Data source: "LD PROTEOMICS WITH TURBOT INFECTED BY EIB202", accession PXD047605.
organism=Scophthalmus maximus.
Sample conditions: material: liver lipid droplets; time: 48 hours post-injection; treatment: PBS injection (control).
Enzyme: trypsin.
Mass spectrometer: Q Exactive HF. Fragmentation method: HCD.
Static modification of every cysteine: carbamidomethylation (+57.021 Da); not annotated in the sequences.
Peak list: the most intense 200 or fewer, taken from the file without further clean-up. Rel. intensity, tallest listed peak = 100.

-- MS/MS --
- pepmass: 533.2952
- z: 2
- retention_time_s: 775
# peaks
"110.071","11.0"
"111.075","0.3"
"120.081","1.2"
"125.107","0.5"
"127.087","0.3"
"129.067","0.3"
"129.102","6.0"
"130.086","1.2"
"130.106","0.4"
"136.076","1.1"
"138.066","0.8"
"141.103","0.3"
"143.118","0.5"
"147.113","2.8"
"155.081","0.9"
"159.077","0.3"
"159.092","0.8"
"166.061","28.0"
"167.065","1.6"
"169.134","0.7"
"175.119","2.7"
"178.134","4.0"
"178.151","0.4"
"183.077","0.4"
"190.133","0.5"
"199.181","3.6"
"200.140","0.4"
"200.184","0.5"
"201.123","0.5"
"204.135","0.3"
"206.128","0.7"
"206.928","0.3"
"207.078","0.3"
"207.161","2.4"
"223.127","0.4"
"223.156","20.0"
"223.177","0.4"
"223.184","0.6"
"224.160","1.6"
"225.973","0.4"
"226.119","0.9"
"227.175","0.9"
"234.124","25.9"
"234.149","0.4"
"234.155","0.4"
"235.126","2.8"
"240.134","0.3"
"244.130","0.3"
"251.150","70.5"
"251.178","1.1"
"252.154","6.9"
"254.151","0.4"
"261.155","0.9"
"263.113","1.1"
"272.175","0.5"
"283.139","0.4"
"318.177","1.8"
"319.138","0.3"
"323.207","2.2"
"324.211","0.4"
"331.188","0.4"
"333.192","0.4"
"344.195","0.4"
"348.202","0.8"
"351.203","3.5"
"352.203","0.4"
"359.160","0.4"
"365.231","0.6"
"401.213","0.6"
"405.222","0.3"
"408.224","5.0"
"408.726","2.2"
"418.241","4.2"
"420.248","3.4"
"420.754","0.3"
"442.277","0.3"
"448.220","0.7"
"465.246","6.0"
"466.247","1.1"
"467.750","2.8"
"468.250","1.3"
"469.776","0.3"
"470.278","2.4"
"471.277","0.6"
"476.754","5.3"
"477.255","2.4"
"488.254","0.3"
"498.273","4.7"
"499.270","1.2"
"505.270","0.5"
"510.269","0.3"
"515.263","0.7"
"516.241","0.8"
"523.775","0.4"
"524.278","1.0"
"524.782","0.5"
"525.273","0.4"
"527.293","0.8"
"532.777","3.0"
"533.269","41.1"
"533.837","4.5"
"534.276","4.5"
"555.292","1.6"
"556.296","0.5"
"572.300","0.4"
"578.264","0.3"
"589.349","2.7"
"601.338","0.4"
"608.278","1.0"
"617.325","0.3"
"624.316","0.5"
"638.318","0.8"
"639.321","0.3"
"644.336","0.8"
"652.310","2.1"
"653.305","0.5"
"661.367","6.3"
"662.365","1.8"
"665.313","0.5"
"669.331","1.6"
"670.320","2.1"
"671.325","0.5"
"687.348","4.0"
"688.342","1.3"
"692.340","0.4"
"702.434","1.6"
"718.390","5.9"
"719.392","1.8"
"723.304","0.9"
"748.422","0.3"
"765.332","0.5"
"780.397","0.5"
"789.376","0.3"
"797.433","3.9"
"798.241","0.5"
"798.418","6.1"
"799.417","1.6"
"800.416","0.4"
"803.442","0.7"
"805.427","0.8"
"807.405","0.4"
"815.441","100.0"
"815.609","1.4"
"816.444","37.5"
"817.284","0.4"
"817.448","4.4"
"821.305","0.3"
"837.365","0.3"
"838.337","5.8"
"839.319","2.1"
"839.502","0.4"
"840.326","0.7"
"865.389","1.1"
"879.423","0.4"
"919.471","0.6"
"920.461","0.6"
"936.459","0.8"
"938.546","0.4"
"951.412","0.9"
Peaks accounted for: 147.11 (y1 +K) | 261.16 (y2 +N) | 318.18 (y3 +G) | 465.25 (y4 +F) | 661.37 (y6 +PV) | 331.19 (y6 2+) | 718.39 (y7 +G) | 815.44 (y8 +P) | 408.22 (y8 2+) | 476.75 (y9 2+ +H) | 251.15 (b2 +LH) | 348.20 (b3 +P) | 405.22 (b4 +G) | 748.42 (b7 +PVF) | 919.47 (b9 +GN) | 129.10 (y1-H2O) | 130.09 (y1-NH3) | 244.13 (y2-NH3) | 448.22 (y4-NH3) | 644.34 (y6-NH3) | 798.42 (y8-NH3) | 223.16 (a2) | 127.09 (PG-CO internal) | 155.08 (PG internal) | 254.15 (GPV internal) | 319.14 (FGN internal) | 344.20 (PVF internal) | 351.20 (PGPV internal) | 498.27 (PGPVF internal) | 515.26 (PVFGN internal) | 555.29 (PGPVFG internal) | 110.07 (Imm-H) | 120.08 (Imm-F) | 111.08 (Imm-H 13C) | 130.11 (y1-H2O 13C) | 224.16 (a2 13C) | 252.15 (b2 13C) | 352.20 (PGPV internal 13C) | 408.73 (y8 2+ 13C) | 466.25 (y4 13C) | 477.26 (y9 2+ 13C) | 556.30 (PGPVFG internal 13C) | 662.37 (y6 13C) | 719.39 (y7 13C) | 799.42 (y8-NH3 13C) | 800.42 (y8-NH3 13C2) | 816.44 (y8 13C) | 817.45 (y8 13C2)
Ranked matches:
1. LHPGPVFGNK (prob. 0.99)
Molecular formula: C50H76N14O12
Mass error: -0.8 ppm
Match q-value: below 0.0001
Probably co-isolated: KVHIFVPAR [z=2] - 175.12 (y1) | 365.23 (b3) | 442.28 (y4) | 589.35 (y5) | 702.43 (y6)